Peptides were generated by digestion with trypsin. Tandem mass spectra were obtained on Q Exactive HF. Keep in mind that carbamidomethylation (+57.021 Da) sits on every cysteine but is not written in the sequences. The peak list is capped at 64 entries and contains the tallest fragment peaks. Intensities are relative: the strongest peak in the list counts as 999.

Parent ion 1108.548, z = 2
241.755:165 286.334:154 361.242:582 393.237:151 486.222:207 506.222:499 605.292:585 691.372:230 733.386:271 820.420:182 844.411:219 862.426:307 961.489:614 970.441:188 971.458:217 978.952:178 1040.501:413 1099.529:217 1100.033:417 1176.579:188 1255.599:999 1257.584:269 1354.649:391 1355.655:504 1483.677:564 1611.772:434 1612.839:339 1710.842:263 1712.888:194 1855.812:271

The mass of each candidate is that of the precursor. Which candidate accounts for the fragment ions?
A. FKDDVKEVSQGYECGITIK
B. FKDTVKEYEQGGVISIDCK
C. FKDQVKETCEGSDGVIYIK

Which one? A, FKDDVKEVSQGYECGITIK. Series b and y, matched ions: 14 for A, 0 for B and 1 for C.

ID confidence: 0.99
Fragment annotation: {"361.24": "y3", "691.37": "y6", "820.42": "y7", "1040.50": "y9", "1255.60": "y11", "1354.65": "y12", "1483.68": "y13", "1611.77": "y14", "1710.84": "y15", "506.22": "b4", "605.29": "b5", "733.39": "b6", "862.43": "b7", "961.49": "b8", "1176.58": "b10", "1855.81": "b16", "978.95": "b17^2", "844.41": "b7-H2O", "970.44": "b17-NH3^2", "1099.53": "p-H2O^2", "1100.03": "p-NH3^2", "1355.66": "y12 isotope"}